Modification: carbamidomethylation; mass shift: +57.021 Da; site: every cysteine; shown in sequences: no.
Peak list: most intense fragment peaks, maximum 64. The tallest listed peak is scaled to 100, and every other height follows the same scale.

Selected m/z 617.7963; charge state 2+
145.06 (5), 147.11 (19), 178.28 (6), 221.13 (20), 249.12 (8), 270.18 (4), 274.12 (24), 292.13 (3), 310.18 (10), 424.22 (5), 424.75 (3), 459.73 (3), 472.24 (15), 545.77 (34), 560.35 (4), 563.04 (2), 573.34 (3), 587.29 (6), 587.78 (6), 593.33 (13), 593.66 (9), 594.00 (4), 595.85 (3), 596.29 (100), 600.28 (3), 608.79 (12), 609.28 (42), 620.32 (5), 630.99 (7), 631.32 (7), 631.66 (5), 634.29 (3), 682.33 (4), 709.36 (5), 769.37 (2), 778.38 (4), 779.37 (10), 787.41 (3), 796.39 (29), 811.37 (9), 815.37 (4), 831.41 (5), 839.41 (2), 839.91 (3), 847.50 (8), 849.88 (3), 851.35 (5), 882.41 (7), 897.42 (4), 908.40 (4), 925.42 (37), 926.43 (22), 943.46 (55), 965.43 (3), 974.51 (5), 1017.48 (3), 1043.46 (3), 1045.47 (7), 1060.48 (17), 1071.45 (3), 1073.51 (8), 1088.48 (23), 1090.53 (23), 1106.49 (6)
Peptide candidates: {"[Carbamyl]-TFFSRENYK": "90%"}
Formula: C56H79N15O17; Mass error: +0.2 ppm; Bonds covered: 8 of 8; Protein match: Little elongation complex subunit 2 (ICE2, Q659A1); Neutral mass: 1233.578 Da
Labelled peaks:
943.46 → y7
609.28 → precursor-NH3²⁺
925.42 → b7
545.77 → y8²⁺
796.39 → y6
274.12 → b2-H2O
1088.48 → b8
1090.53 → y8
926.43 → y7-NH3
147.11 → y1
1060.48 → a8
472.24 → y7²⁺
608.79 → precursor-H2O²⁺
310.18 → y2
779.37 → y6-NH3
811.37 → b6
1073.51 → y8-NH3
145.06 → b1
709.36 → y5
424.22 → y3
908.40 → b7-NH3
778.38 → y6-H2O
682.33 → b5
897.42 → a7
1071.45 → b8-NH3
292.13 → b2

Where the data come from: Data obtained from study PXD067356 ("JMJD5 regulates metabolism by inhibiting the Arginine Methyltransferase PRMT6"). Species listed for the study: Homo sapiens and Mus musculus. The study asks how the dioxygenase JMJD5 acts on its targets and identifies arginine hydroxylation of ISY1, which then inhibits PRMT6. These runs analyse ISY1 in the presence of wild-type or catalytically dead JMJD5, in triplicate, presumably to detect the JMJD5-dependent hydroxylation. Experimental condition: genotype: JMJD5 wild type. Protein cleavage by trypsin. Instrument: Orbitrap Fusion Lumos (fragmentation by HCD).